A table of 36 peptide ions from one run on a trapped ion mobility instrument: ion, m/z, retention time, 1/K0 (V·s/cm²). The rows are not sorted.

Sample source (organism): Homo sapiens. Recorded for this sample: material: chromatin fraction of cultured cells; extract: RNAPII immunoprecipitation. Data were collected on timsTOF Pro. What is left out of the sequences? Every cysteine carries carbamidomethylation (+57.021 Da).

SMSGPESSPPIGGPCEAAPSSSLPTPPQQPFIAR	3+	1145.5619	31.9	1.047
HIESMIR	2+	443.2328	11.5	0.805
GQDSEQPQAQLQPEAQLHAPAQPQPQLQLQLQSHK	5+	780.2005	25.8	0.998
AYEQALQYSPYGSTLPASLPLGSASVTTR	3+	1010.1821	36.9	1.048
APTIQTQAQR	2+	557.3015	9.7	0.841
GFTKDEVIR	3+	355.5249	13.1	0.702
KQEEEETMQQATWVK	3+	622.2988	16.9	0.860
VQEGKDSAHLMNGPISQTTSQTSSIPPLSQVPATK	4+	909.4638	25.4	0.951
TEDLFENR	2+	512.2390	18.0	0.832
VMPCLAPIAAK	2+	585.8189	26.2	0.875
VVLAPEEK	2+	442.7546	13.5	0.793
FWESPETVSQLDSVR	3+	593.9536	29.9	0.855
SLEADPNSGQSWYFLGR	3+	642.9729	33.7	0.882
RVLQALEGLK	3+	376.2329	21.1	0.688
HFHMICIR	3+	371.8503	17.5	0.733
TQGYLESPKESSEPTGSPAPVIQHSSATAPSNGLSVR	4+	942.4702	20.9	0.979
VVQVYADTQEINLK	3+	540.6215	25.1	0.815
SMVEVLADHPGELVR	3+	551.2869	27.6	0.852
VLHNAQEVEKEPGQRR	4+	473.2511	7.2	0.782
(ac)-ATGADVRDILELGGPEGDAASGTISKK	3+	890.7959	33.3	1.077
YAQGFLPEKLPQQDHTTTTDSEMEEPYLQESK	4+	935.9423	26.6	0.918
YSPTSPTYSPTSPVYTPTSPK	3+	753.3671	22.7	0.945
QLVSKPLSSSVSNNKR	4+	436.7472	10.3	0.761
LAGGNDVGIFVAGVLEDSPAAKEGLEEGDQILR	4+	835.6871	42.7	1.029
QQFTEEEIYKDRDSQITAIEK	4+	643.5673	21.8	0.857
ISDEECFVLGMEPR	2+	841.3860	31.2	1.047
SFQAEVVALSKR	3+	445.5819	24.2	0.752
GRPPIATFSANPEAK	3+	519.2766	17.7	0.823
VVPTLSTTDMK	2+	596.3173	20.3	0.899
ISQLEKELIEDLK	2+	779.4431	33.0	1.055
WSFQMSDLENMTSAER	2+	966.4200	36.8	1.110
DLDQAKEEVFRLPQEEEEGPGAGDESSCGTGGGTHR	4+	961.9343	24.7	1.096
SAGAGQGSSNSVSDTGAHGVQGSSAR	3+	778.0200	8.1	0.913
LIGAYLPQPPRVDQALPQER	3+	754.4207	30.1	0.898
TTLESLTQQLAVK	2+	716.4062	31.7	0.997
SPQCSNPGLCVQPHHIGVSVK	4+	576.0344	17.4	0.861